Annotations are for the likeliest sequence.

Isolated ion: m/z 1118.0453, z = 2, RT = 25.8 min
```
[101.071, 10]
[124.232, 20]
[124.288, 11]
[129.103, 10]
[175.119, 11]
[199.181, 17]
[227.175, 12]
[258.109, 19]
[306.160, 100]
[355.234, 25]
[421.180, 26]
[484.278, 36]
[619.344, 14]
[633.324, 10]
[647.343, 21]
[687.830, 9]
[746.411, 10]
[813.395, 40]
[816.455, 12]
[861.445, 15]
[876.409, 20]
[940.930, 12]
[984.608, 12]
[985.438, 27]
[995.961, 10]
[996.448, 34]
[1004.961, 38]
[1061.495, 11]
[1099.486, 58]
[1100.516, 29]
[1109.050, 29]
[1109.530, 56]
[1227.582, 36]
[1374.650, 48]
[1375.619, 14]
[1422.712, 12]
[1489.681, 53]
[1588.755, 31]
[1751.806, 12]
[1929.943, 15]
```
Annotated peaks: 101.071 [imm Q], 175.119 [y1+], 199.181 [a2+], 227.175 [b2+], 258.109 [internal QE], 306.160 [y2+], 355.234 [b3+], 484.278 [b4+], 619.344 [a5+], 647.343 [b5+], 687.830 [y11++], 746.411 [b6+], 813.395 [y6+], 861.445 [b7+], 876.409 [y14++], 940.930 [y15++], 985.438 [y8+], 995.961 [y16-H2O++], 996.448 [y16-NH3++], 1004.961 [y16++], 1061.495 [y17++], 1099.486 [y9+], 1109.530 [p-NH3++], 1227.582 [y10+], 1374.650 [y11+], 1489.681 [y12+], 1588.755 [y13+], 1751.806 [y14+], 1929.943 [b16+]
Interpretation: LIQEYVDFKNGDTYKDMR
Confidence: secure
Competing matches: none in contention
Chemical formula: C99H151N25O32S
Calculated monoisotopic mass: 2234.0678 Da
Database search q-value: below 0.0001
Observed mass: 2234.076 Da
Order not shown by the fragments: G11-D12, T13-D16

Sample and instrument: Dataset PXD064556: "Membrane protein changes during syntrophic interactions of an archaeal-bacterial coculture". The study covers Nitratidesulfovibrio vulgaris str. Hildenborough and Methanococcus maripaludis S2. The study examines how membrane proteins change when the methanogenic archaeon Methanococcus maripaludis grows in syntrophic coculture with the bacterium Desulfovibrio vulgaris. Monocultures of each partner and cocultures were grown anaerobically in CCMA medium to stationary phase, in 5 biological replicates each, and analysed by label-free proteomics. The sample: treatment: monoculture; material: whole cells; medium: CCMA medium, anaerobic, 37 °C; time: stationary phase. The peptides result from digestion with trypsin. The instrument in this experiment was Orbitrap Exploris 480; ions were fragmented by HCD.